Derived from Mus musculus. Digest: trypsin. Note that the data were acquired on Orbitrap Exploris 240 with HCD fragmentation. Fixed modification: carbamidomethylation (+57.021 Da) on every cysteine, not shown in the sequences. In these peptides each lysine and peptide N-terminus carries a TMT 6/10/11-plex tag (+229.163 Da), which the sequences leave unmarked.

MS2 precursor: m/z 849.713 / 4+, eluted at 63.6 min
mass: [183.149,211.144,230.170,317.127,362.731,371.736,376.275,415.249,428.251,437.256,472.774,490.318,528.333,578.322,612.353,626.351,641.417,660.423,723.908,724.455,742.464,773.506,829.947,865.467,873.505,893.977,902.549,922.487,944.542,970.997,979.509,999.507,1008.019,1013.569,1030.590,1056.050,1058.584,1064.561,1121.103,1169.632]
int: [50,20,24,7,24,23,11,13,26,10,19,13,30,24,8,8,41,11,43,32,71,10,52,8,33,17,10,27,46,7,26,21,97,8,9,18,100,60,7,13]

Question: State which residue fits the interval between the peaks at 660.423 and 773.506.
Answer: The difference is 113.083, which corresponds to leucine or isoleucine (L/I), residue mass 113.084.

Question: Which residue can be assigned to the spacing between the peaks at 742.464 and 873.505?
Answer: gap=131.041; residue=methionine (M); residue mass=131.040

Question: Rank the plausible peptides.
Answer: GQILTMANPIIGNGGAPDTTARDELGLNK, 99%

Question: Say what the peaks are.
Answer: b8 1058.584, y18²⁺ 1008.019, b5 742.464, y19²⁺ 1064.561, y13²⁺ 829.947, internal PI-CO 183.149, b7 944.542, y11²⁺ 723.908, b4 641.417, b6 873.505, b5-H2O 724.455, b3 528.333, y16²⁺ 922.487, y17²⁺ 979.509, tag ion 230.170, y18-NH3²⁺ 999.507, internal PI 211.144, y19-NH3²⁺ 1056.050, y15²⁺ 893.977, b2 415.249, y2 490.318, y21²⁺ 1169.632, y4 660.423, y1 376.275, y6 902.549, y5 773.506, a8 1030.590, y14²⁺ 865.467, y20²⁺ 1121.103, y17-NH3²⁺ 970.997, internal MAN 317.127

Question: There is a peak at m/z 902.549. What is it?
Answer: Assignment for m/z 902.549: y6, i.e. the last 6 residues (ELGLNK), charge 1+.

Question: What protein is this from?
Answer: Carbamoyl-phosphate synthase [ammonia], mitochondrial (Cps1, Q8C196), residues 91 to 119.

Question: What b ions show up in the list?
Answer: b2, b3, b4, b5, b6, b7 and b8.

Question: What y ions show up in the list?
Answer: y1, y2, y4, y5, y6, y11, y13, y14, y15, y16, y17, y18, y19, y20 and y21.